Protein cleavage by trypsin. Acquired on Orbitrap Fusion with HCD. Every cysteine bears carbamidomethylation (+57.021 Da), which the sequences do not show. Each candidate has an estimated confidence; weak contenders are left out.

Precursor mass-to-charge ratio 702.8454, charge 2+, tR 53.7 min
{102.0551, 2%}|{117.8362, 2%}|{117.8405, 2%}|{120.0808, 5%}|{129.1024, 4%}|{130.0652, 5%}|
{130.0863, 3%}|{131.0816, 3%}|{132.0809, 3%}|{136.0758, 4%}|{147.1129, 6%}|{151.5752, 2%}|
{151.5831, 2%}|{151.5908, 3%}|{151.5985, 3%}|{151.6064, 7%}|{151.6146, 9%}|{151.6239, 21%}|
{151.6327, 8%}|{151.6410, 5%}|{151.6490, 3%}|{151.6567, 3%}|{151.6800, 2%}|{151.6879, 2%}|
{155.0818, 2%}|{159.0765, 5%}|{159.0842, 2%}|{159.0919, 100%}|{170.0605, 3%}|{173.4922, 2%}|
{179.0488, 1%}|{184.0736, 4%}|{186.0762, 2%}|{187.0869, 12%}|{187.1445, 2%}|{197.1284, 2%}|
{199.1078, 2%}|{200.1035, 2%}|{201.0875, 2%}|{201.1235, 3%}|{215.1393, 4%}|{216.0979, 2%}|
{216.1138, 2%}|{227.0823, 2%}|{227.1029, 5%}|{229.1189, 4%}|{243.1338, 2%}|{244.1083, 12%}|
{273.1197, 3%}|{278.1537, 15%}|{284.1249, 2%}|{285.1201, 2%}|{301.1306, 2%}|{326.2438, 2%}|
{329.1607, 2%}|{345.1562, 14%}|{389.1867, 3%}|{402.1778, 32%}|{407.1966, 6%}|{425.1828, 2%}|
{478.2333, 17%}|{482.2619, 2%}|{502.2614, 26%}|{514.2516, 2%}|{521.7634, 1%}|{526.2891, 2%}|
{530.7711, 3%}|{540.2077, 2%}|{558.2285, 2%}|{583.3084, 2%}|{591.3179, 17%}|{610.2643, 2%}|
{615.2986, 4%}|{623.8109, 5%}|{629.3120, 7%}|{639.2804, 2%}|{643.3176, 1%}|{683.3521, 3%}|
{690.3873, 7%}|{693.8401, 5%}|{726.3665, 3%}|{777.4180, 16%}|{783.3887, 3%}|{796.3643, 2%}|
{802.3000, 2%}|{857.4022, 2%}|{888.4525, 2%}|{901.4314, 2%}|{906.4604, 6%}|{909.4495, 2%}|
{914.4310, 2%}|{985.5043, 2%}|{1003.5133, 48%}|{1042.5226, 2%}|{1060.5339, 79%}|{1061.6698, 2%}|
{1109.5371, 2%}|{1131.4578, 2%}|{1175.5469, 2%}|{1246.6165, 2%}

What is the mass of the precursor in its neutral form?
1403.676 Da; that is (m/z − 1.00728) times 2.

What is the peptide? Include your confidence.
TGWGPESVIAEMK
Chance of being right: 0.99

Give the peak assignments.
147.1129 y1 | 278.1537 y2 | 407.1966 y3 | 478.2333 y4 | 591.3179 y5 | 690.3873 y6 | 777.4180 y7 | 906.4604 y8 | 1003.5133 y9 | 502.2614 y9^2 | 1060.5339 y10 | 530.7711 y10^2 | 1246.6165 y11 | 623.8109 y11^2 | 159.0765 b2 | 345.1562 b3 | 402.1778 b4 | 129.1024 y1-H2O | 130.0863 y1-NH3 | 389.1867 y3-H2O | 888.4525 y8-H2O | 985.5043 y9-H2O | 1042.5226 y10-H2O | 521.7634 y10-H2O^2 | 615.2986 y11-NH3^2 | 643.3176 y12-H2O^2 | 610.2643 b6-H2O | 796.3643 b8-H2O | 909.4495 b9-H2O | 1109.5371 b11-H2O | 131.0816 a2 | 693.8401 precursor-H2O^2 | 155.0818 int(GP) | 199.1078 int(PE-CO) | 201.0875 int(AE) | 216.1138 int(GW-CO) | 227.1029 int(PE) | 244.1083 int(GW) | 284.1249 int(GPE) | 301.1306 int(GWG) | 526.2891 int(PESVI) | 102.0551 E immonium | 159.0919 W immonium

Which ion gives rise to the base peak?
It is W immonium at m/z 159.0919: the immonium ion of tryptophan.

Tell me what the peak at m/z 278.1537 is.
m/z 278.1537 is identified as y2, representing the last 2 residues (MK), charge 1+.